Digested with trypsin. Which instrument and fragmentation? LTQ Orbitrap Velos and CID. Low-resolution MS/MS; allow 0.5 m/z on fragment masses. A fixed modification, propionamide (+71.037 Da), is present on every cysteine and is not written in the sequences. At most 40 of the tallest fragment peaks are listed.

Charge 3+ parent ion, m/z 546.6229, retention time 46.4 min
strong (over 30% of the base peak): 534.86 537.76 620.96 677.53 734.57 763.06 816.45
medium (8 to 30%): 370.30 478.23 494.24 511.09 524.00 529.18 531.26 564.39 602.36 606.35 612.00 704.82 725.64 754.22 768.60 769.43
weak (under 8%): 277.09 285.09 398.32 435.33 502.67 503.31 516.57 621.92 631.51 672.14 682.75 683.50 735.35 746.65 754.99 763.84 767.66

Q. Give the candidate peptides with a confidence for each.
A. LGNILKDDYQTVMK
Match confidence: 0.99

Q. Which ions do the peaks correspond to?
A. 478.23 -> y4, 606.35 -> y5, 769.43 -> y6, 564.39 -> y9^2, 620.96 -> y10^2, 677.53 -> y11^2, 734.57 -> y12^2, 763.06 -> y13^2, 285.09 -> b3, 398.32 -> b4, 511.09 -> b5, 435.33 -> b8^2, 631.51 -> b11^2, 746.65 -> b13^2, 612.00 -> y10-H2O^2, 494.24 -> b5-NH3, 370.30 -> a4